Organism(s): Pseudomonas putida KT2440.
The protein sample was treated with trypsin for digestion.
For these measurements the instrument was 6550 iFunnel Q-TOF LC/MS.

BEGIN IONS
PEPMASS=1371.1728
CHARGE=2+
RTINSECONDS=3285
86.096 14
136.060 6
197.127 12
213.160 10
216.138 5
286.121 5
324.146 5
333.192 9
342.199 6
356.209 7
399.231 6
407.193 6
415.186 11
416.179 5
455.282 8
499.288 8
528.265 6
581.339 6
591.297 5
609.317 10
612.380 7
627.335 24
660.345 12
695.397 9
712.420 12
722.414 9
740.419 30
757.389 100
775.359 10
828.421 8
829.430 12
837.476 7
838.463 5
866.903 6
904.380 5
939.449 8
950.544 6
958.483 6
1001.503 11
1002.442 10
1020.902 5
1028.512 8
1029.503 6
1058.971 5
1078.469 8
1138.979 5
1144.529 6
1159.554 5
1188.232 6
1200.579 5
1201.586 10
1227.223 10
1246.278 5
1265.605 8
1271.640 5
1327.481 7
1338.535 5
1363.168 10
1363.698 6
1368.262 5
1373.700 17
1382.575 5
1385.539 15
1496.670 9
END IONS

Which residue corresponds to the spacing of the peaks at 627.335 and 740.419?
The interval measures 113.084 and matches leucine or isoleucine (L/I), residue mass 113.084.

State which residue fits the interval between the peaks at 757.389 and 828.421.
The match is alanine (A): gap 71.032, residue mass 71.037.

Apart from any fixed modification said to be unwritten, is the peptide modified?
Nope.

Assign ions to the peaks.
86.096 Imm-L/I
213.160 b2
333.192 y2
342.199 b3
415.186 int(EIGD)
455.282 b4
609.317 b6-H2O
627.335 b6
660.345 y5
712.420 a7
722.414 b7-H2O
740.419 b7
757.389 y6
828.421 y7
837.476 b8
939.449 y8-H2O
950.544 b9
1028.512 y9
1200.579 y21 2+
1496.670 y13-H2O

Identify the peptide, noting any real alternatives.
IVEIGDLPLYNEDIEAEAPPETWK
Confidence in the match: very high

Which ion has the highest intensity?
What appears at m/z 757.389 is y6, namely the last 6 residues (PPETWK), charge 1+.